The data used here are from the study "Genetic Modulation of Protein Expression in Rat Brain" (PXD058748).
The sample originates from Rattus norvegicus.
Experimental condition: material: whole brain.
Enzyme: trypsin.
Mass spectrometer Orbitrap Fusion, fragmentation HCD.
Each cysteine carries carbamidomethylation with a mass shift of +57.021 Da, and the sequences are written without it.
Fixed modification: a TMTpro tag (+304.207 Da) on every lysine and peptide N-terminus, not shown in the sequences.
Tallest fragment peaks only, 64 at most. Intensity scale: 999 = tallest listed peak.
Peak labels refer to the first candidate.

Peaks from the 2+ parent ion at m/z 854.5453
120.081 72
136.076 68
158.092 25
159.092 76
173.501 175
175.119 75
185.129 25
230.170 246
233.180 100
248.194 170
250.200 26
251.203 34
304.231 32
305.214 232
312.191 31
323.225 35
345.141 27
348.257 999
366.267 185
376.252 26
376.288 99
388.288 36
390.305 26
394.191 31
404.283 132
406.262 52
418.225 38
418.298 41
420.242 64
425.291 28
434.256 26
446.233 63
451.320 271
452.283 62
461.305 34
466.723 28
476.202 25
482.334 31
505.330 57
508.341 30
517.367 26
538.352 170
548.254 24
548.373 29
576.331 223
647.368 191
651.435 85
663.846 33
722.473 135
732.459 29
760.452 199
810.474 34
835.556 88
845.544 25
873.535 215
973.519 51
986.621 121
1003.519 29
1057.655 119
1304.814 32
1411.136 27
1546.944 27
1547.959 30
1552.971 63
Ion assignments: y1 at 451.320, y2 at 538.352, y3 at 651.435, y4 at 722.473, y5 at 835.556, y10 at 1304.814, b1 at 404.283, b2 at 461.305, b3 at 576.331, b4 at 647.368, b5 at 760.452, b6 at 873.535, b7 at 986.621, b8 at 1057.655, a1 at 376.288, a5 at 732.459, p-H2O^2 at 845.544, intact tag at 305.214
What it could be:
1. VGDALLLAISK - 99%
Modified residues: only the fixed ones | Monoisotopic mass: 1707.0792 Da | Share of listed intensity explained: 41% | Backbone bonds with an ion: 10 of 10 | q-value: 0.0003 | Order not shown by the fragments: none